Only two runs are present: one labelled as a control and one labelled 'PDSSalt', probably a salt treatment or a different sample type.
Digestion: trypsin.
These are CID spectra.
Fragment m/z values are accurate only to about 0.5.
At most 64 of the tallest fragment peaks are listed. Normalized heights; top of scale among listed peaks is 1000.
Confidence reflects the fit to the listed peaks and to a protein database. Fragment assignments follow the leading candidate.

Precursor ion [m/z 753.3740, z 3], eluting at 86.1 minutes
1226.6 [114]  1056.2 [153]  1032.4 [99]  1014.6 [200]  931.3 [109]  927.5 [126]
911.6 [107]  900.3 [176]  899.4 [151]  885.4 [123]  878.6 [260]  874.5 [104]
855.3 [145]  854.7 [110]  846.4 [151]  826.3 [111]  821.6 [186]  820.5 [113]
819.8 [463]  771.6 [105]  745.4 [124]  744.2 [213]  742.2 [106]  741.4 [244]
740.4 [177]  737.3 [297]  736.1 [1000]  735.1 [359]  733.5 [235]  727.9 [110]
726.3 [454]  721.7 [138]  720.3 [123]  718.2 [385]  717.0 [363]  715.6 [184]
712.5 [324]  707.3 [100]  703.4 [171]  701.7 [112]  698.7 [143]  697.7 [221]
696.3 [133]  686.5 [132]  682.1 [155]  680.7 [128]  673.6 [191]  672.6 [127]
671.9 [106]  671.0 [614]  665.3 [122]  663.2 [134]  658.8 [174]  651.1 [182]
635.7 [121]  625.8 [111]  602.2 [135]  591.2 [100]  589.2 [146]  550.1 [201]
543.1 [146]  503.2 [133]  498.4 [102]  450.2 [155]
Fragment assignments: 503.2 y5; 673.6 y13²⁺; 680.7 b12²⁺; 715.6 y7; 717.0 y14²⁺; 855.3 y16²⁺; 878.6 b16²⁺; 899.4 y9; 911.6 y17²⁺; 1014.6 y10; 1056.2 y20²⁺
Candidate: FTMGLFESPYADPSLVGELGK - 99%
Modified residues: none; Chemical formula: C104H156N22O32S; Monoisotopic mass: 2257.0977 Da; Share of listed intensity explained: 16%; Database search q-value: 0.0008; Neutral mass: 2257.100 Da; Order not fixed by the main ion series: T2-G4, F6-E7, P9-A11, P13-S14, L15-V16, G17-K21